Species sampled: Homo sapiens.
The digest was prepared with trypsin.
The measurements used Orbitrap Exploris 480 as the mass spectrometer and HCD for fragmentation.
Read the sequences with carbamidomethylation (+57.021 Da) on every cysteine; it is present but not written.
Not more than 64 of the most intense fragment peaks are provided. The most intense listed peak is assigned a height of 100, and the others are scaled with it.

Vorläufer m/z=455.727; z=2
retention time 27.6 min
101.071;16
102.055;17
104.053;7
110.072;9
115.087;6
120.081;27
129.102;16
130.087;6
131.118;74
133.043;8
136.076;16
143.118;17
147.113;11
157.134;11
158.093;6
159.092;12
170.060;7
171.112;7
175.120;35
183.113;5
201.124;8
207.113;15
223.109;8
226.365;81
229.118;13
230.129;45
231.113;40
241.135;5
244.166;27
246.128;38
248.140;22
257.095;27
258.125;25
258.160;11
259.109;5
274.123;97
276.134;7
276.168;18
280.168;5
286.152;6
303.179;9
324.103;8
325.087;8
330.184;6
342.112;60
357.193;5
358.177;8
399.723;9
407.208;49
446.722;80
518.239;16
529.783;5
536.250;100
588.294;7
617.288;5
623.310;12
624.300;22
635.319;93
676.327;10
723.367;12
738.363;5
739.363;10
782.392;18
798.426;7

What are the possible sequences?
QFVEMTR, probability 0.99

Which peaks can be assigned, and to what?
y(1) 175.12
y(2) 276.17
y(3) 407.21
y(4) 536.25
y(5) 635.32
y(6) 782.39
b(2) 276.13
y(1)-17 158.09
y(2)-18 258.16
y(4)-18 518.24
b(2)-18 258.13
b(2)-17 259.11
b(3)-18 357.19
b(3)-17 358.18
a(1) 101.07
a(2) 248.14
precursor-18^2+ 446.72
imm(E) 102.06
imm(M) 104.05
imm(F) 120.08

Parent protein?
Coatomer subunit delta (ARCN1, P48444), residues 20 to 26.

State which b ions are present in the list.
b2.